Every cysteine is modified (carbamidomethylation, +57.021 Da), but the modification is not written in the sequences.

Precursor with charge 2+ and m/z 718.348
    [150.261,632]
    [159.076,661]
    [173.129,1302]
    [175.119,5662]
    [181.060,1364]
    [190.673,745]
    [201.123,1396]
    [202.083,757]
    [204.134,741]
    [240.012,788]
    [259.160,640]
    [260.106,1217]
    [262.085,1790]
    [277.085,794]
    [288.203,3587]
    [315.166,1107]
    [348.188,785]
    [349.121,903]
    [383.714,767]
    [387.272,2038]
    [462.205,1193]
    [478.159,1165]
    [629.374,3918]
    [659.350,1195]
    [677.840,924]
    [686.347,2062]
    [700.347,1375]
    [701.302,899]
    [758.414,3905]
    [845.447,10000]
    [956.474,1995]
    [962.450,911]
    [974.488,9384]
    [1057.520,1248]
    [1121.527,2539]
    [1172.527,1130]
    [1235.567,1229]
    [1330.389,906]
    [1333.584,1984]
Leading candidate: LSNM[+15.9949]ESENQVLR, 99%
Chemical formula: C57H98N18O23S
Measured neutral mass: 1434.681 Da
Ions assigned:
175.119,y1 +R
288.203,y2 +L
387.272,y3 +V
629.374,y5 +NQ
758.414,y6 +E
845.447,y7 +S
974.488,y8 +E
1121.527,y9 +M[+15.9949]
1235.567,y10 +N
201.123,b2 +LS
315.166,b3 +N
462.205,b4 +M[+15.9949]
956.474,y8-H2O
1057.520,y9-CH4SO
173.129,a2
686.347,precursor-CH4SO(2+)
202.083,internal SN
262.085,internal NM[+15.9949]
277.085,internal M[+15.9949]E
478.159,internal SNM[+15.9949]E

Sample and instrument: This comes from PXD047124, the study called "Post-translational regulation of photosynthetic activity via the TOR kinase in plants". The sample was obtained from Nicotiana benthamiana. Sample conditions: material: leaf; treatment: biotin labelling; time: 2 h; extract: streptavidin enrichment of biotinylated proteins. Digestion was done with trypsin. The spectra come from Q Exactive, and fragmentation was by HCD.